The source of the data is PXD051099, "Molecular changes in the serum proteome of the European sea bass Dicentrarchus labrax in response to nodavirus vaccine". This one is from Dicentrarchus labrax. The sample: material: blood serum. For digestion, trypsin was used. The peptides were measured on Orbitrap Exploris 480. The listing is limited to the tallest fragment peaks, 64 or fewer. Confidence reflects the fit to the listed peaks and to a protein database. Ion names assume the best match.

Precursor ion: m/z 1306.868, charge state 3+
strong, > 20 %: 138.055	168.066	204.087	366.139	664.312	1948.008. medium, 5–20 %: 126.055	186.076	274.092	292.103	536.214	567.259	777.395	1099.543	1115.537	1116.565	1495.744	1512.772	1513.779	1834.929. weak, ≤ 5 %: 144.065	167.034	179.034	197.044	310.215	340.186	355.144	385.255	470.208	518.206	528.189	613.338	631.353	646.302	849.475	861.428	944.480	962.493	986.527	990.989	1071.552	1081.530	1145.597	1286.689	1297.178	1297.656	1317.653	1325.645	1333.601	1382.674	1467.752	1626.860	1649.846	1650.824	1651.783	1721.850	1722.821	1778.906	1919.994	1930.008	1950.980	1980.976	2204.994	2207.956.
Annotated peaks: none made
Assignment: no confident match
Observed mass: 3917.582 Da